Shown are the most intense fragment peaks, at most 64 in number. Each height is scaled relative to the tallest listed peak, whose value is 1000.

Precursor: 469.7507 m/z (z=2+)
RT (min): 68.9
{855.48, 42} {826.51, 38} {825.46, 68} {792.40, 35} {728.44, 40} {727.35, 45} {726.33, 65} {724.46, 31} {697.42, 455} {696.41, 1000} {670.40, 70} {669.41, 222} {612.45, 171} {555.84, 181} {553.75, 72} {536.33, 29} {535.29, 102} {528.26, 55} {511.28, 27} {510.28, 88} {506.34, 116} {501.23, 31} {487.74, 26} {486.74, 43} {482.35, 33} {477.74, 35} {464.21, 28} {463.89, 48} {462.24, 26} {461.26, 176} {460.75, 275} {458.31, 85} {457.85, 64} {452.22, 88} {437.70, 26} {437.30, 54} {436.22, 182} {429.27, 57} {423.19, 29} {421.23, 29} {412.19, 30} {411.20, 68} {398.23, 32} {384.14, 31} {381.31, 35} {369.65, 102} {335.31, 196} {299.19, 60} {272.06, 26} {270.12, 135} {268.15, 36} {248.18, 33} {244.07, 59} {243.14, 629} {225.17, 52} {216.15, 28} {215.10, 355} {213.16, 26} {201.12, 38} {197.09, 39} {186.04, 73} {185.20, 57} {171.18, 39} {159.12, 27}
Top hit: LEWVYTK (confidence 99%)
Modifications: none
Calculated monoisotopic mass: 937.4909 Da
Cleavages seen: 6 of 6
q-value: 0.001
Source protein: Uncharacterized protein (AB1Y20_001975, A0AB34J7Q3)
Species: Prymnesium parvum
Ions assigned: 159.12 -> immonium W; 215.10 -> a2; 225.17 -> b2-H2O; 243.14 -> b2; 248.18 -> y2; 429.27 -> b3; 460.75 -> prec-H2O++; 510.28 -> y4; 511.28 -> y4 M+1; 528.26 -> b4; 696.41 -> y5; 697.42 -> y5 M+1; 792.40 -> b6; 825.46 -> y6; 826.51 -> y6 M+1

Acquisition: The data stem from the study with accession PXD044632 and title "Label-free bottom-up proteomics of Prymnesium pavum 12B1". Species sampled: Prymnesium parvum. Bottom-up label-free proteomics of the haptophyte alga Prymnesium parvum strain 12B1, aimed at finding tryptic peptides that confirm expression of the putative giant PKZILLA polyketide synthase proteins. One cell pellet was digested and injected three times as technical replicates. Lyophilized cells lysed in urea/SDS buffer, sonicated, reduced (DTT), alkylated (IAA), trypsin digested; nanoLC C18 (150 mm) 183-min gradient, Orbitrap Fusion positive mode, data-dependent HCD with ion-trap MS2. Conditions of this sample: strain: 12B1; material: lyophilized cell pellet; extract: tryptic peptides (urea/SDS lysate). The digesting enzyme was trypsin. The spectra come from Orbitrap Fusion, and fragmentation was by CID. Fragment tolerance: 0.5 m/z.